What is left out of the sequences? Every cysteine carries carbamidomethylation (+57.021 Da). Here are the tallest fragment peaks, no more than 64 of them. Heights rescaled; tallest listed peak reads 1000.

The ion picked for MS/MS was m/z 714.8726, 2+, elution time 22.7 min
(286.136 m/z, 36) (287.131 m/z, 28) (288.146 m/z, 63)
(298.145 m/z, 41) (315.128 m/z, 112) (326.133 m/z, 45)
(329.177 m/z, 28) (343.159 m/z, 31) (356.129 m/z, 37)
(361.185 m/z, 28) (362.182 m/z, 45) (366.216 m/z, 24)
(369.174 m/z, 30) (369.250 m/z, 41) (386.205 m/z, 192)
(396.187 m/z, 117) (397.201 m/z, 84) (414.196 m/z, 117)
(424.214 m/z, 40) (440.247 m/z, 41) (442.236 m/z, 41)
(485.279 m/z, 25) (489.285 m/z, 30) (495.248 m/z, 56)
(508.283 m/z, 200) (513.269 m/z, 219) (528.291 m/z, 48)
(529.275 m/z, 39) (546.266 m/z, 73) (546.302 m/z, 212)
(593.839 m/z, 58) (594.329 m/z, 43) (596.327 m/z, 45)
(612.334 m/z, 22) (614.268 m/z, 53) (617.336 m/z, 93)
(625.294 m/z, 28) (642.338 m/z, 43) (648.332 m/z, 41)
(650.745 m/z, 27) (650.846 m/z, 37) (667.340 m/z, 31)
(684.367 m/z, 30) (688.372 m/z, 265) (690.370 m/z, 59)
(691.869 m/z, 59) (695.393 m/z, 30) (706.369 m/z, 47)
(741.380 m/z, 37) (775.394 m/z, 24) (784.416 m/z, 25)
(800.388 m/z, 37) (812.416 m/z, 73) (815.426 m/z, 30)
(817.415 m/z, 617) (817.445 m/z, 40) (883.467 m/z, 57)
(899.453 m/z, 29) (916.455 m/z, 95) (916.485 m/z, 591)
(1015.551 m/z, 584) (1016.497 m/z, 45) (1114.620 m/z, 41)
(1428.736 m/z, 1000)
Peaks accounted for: 361.185 [y3+], 489.285 [y4+], 546.302 [y5+], 617.336 [y6+], 688.372 [y7+], 817.415 [y8+], 916.485 [y9+], 1015.551 [y10+], 508.283 [y10++], 1114.620 [y11+], 650.846 [y13++], 315.128 [b4+], 414.196 [b5+], 513.269 [b6+], 612.334 [b7+], 741.380 [b8+], 812.416 [b9+], 883.467 [b10+], 287.131 [y2-NH3+], 528.291 [y5-H2O+], 529.275 [y5-NH3+], 800.388 [y8-NH3+], 899.453 [y9-NH3+], 642.338 [y13-NH3++], 396.187 [b5-H2O+], 495.248 [b6-H2O+], 594.329 [b7-H2O+], 386.205 [a5+], 784.416 [a9+], 706.369 [precursor-NH3++], 1428.736 [precursor+], 369.250 [internal AVVV]
Proposed sequence: GADAVVVEAAGKGER
Confidence: 0.99
Chemical formula: C59H101N19O22; Error: -4.3 ppm; Bonds covered: 10 of 14; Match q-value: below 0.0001; Stretches of unproven order: G1-A2, D3-A4, G13-R15

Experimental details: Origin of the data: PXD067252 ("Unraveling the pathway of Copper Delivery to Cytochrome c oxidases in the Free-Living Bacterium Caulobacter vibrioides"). Species: Caulobacter vibrioides NA1000. Experimental condition: strain: NA1000; material: whole cells. Protease used: trypsin. These spectra were measured on timsTOF Pro.